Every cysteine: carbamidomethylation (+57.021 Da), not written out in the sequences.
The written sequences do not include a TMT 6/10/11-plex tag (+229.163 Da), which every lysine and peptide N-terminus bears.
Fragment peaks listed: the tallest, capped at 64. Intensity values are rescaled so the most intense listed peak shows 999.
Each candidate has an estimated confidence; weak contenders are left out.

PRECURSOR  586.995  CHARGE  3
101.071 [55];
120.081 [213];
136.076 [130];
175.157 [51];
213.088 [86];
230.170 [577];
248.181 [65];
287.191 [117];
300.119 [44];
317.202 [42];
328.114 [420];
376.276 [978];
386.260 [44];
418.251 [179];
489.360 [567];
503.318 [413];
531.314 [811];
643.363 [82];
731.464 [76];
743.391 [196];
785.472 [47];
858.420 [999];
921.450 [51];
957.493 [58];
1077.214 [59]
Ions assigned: 376.276 is y_1 | 489.360 is y_2 | 731.464 is y_4 | 287.191 is b_1 | 531.314 is b_3 | 743.391 is b_5 | 858.420 is b_6 | 957.493 is b_7 | 785.472 is y_5-NH3 | 503.318 is a_3 | 213.088 is PD internal | 328.114 is PDD internal | 101.071 is Imm-Q | 120.081 is Imm-F | 230.170 is cleaved tag
Candidate: GPFPDDVANQLK, secure, 99%
Modifications: only the fixed ones
Chemical formula: C74[13C]8H129N17[15N]2O23
Matched intensity: 88%
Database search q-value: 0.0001
Precursor neutral mass: 1757.963 Da

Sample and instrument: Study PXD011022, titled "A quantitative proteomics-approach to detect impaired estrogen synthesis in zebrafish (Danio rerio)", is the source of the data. organism=Danio rerio. Recorded for this sample: material: liver; time: 21 days exposure. Protein digestion was performed with trypsin. Spectra from Q Exactive.